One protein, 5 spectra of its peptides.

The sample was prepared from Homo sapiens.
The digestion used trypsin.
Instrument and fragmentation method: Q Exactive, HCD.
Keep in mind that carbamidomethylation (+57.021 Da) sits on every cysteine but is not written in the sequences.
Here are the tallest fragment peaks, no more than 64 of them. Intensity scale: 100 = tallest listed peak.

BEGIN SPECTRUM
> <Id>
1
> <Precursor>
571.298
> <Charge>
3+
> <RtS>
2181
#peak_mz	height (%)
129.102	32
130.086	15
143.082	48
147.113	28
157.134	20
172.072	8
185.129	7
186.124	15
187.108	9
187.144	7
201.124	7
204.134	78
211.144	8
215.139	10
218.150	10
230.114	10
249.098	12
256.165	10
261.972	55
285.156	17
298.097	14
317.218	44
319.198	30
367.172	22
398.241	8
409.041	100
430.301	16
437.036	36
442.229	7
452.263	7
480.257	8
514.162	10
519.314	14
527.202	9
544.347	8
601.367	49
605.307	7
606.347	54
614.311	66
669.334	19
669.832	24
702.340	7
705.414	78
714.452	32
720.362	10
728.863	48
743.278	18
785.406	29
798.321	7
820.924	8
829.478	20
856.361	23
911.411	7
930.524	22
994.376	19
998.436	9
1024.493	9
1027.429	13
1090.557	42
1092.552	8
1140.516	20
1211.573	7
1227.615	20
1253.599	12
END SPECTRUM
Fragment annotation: 129.10 -> y1-H2O+, 130.09 -> y1-NH3+, 143.08 -> b2+, 147.11 -> y1+, 157.13 -> AI-CO internal, 172.07 -> GN internal, 185.13 -> AI internal, 186.12 -> y2-H2O+, 187.11 -> y2-NH3+, 187.14 -> IT-CO internal, 204.13 -> y2+, 215.14 -> IT internal, 230.11 -> TQ internal, 256.17 -> b3+, 285.16 -> LGN internal, 298.10 -> HC internal, 317.22 -> y3+, 367.17 -> TQH internal, 398.24 -> LGNL internal, 430.30 -> y4+, 480.26 -> ITQH internal, 527.20 -> TQHC internal, 544.35 -> y5+, 601.37 -> y6+, 605.31 -> b6-NH3+, 614.31 -> y11++, 669.33 -> y12-H2O++, 669.83 -> y12-NH3++, 714.45 -> y7+, 728.86 -> y13++, 785.41 -> y14++, 820.92 -> y15++, 829.48 -> y8+, 930.52 -> y9+, 998.44 -> b9+, 1090.56 -> y10+, 1227.62 -> y11+
Candidate peptides:
1) AAITQHCTDLGNLLGK | 0.99

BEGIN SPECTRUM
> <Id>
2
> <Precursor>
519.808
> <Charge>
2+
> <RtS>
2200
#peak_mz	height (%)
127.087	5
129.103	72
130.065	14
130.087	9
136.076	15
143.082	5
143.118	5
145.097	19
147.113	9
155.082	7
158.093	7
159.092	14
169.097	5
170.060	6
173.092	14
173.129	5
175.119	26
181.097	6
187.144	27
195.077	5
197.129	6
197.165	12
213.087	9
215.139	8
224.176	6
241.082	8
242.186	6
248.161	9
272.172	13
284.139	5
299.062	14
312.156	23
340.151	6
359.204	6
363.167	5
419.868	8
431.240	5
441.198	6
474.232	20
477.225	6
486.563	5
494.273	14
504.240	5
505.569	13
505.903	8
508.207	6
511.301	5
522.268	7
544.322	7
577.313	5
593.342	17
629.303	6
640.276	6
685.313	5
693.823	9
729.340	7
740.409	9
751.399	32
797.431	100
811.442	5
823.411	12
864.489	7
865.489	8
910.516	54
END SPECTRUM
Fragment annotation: 158.09 -> y1-NH3+, 175.12 -> y1+, 224.18 -> b2-H2O+, 242.19 -> b2+, 494.27 -> y4+, 593.34 -> y5+, 740.41 -> y6+, 797.43 -> y7+, 910.52 -> y8+
Candidate peptides:
1) KLGFVFTAR | 0.99

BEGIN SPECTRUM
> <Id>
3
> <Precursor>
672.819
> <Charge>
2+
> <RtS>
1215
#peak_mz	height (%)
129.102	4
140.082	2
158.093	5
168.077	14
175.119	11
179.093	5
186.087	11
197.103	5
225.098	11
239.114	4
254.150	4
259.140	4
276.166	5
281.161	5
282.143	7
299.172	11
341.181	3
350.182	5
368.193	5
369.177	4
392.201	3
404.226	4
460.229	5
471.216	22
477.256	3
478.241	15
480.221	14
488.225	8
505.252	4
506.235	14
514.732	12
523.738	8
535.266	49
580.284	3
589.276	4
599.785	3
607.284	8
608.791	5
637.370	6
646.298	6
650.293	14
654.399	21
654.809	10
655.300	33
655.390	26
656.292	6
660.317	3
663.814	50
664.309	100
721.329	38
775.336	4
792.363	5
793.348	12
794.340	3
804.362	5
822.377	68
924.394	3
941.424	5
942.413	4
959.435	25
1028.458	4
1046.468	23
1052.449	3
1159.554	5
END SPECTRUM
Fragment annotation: 158.09 -> a2+, 168.08 -> b2-H2O+, 175.12 -> y1+, 186.09 -> b2+, 197.10 -> SH-CO internal, 225.10 -> SH internal, 239.11 -> HT internal, 259.14 -> y2-NH3+, 276.17 -> y2+, 281.16 -> b3-H2O+, 282.14 -> b3-NH3+, 299.17 -> b3+, 368.19 -> b4-H2O+, 369.18 -> b4-NH3+, 404.23 -> y3+, 480.22 -> y8++, 505.25 -> b5-H2O+, 506.24 -> b5-NH3+, 514.73 -> y9-H2O++, 523.74 -> y9++, 535.27 -> y4+, 580.28 -> y10++, 599.79 -> y11-H2O++, 607.28 -> b6-NH3+, 608.79 -> y11++, 650.29 -> y5+, 663.81 -> prec-H2O++, 664.31 -> prec-NH3++, 721.33 -> y6+, 792.36 -> b8-H2O+, 793.35 -> b8-NH3+, 804.36 -> y7-H2O+, 822.38 -> y7+, 924.39 -> b9-NH3+, 941.42 -> b9+, 942.41 -> y8-NH3+, 959.44 -> y8+, 1028.46 -> y9-H2O+, 1046.47 -> y9+, 1052.45 -> b10-NH3+, 1159.55 -> y10+
Candidate peptides:
1) QGLSHTADMQTR | 0.99

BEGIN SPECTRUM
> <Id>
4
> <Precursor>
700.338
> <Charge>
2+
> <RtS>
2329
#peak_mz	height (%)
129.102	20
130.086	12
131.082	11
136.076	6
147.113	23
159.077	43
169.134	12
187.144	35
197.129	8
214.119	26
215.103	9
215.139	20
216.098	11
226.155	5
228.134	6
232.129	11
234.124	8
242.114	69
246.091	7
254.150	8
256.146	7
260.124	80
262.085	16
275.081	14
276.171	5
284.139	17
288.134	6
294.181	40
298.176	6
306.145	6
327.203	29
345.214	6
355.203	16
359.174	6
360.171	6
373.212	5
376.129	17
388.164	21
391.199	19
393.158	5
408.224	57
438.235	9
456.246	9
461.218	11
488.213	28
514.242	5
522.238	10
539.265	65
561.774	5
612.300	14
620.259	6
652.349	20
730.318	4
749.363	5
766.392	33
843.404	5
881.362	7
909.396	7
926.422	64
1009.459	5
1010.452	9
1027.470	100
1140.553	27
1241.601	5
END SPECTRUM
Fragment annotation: 129.10 -> y1-H2O+, 130.09 -> y1-NH3+, 131.08 -> a2+, 147.11 -> y1+, 159.08 -> b2+, 187.14 -> TL-CO internal, 197.13 -> TL-H2O internal, 215.14 -> TL internal, 228.13 -> NI internal, 232.13 -> a3+, 242.11 -> b3-H2O+, 246.09 -> MN internal, 260.12 -> b3+, 262.09 -> TC internal, 275.08 -> CN internal, 276.17 -> y2-H2O+, 294.18 -> y2+, 345.21 -> a4+, 359.17 -> NIM internal, 373.21 -> b4+, 376.13 -> TCN internal, 388.16 -> CNI internal, 391.20 -> y3-NH3+, 393.16 -> MNF internal, 408.22 -> y3+, 456.25 -> b5-H2O+, 514.24 -> y8++, 522.24 -> y4-NH3+, 539.27 -> y4+, 561.77 -> y9-H2O++, 612.30 -> y10-H2O++, 652.35 -> y5+, 730.32 -> b7-H2O+, 749.36 -> y6-NH3+, 766.39 -> y6+, 843.40 -> b8-H2O+, 909.40 -> y7-NH3+, 926.42 -> y7+, 1009.46 -> y8-H2O+, 1010.45 -> y8-NH3+, 1027.47 -> y8+, 1140.55 -> y9+, 1241.60 -> y10+
Candidate peptides:
1) TGTLTCNIMNFK | 0.99

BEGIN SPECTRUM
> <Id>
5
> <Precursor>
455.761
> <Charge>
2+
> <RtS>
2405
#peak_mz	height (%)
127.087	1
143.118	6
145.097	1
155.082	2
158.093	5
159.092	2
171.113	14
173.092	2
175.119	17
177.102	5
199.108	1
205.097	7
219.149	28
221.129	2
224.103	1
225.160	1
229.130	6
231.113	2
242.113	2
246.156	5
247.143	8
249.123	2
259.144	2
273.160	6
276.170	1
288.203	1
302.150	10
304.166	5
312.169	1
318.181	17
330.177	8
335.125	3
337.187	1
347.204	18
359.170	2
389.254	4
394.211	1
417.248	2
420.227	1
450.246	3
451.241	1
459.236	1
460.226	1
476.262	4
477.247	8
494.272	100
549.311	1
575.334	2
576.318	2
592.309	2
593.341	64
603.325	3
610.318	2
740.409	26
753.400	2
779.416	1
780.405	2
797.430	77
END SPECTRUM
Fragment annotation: 143.12 -> a2+, 145.10 -> TA-CO internal, 155.08 -> TA-H2O internal, 158.09 -> y1-NH3+, 171.11 -> b2+, 173.09 -> TA internal, 175.12 -> y1+, 177.10 -> GF-CO internal, 205.10 -> GF internal, 219.15 -> FV-CO internal, 221.13 -> FT-CO internal, 229.13 -> y2-NH3+, 231.11 -> FT-H2O internal, 246.16 -> y2+, 247.14 -> FV internal, 249.12 -> FT internal, 304.17 -> GFV internal, 318.18 -> b3+, 330.18 -> y3-NH3+, 347.20 -> y3+, 389.25 -> a4+, 394.21 -> FVF internal, 417.25 -> b4+, 476.26 -> y4-H2O+, 477.25 -> y4-NH3+, 494.27 -> y4+, 575.33 -> y5-H2O+, 576.32 -> y5-NH3+, 593.34 -> y5+, 740.41 -> y6+, 779.42 -> y7-H2O+, 780.41 -> y7-NH3+, 797.43 -> y7+
Candidate peptides:
1) LGFVFTAR | 0.99

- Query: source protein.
  Phospholipid-transporting ATPase IB (ATP8A2, Q9NTI2).

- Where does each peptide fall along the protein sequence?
  QGLSHTADMQTR (217-228), TGTLTCNIMNFK (430-441), KLGFVFTAR (537-545), LGFVFTAR (538-545), AAITQHCTDLGNLLGK (741-756).

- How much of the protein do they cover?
  49 of 1188 amino acid residues (4%).